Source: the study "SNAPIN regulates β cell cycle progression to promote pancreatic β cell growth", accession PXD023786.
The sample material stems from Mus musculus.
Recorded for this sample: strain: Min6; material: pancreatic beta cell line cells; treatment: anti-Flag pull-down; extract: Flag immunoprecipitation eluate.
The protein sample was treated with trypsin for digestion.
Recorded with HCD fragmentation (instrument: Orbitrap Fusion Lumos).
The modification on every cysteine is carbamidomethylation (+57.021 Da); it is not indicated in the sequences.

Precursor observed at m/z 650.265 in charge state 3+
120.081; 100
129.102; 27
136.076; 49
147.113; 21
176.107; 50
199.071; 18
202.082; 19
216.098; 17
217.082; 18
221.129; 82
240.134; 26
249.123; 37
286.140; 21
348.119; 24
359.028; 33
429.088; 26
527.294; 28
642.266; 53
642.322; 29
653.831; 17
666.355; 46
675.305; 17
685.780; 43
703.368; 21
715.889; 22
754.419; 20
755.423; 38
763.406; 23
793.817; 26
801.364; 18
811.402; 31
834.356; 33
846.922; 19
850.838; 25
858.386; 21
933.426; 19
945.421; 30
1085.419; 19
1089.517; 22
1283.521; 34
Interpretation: FTNSESPTSYSHM[+15.9949]DSDK
Probability correct: 90%
Calculated monoisotopic mass: 1947.7793 Da; Matched intensity: 50%; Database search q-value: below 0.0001; Source protein: Torsin-1A-interacting protein 2 (Tor1aip2, Q8BYU6); Taxon: Mus musculus; Order not fixed by the main ion series: F1-T2, S4-E5, P7-T8, S9-D16
Fragment ions:
mz,ion
120.081,immonium F
129.102,y(1)-H2O
136.076,immonium Y
147.113,y(1)
199.071,int. SE-H2O
202.082,int. NS
216.098,int. TN
217.082,int. SE
221.129,a(2)
249.123,b(2)
286.140,int. SPT
642.266,y(11)++
685.780,y(12)++
793.817,y(14)++
850.838,y(15)++
1085.419,y(9)
1283.521,y(11)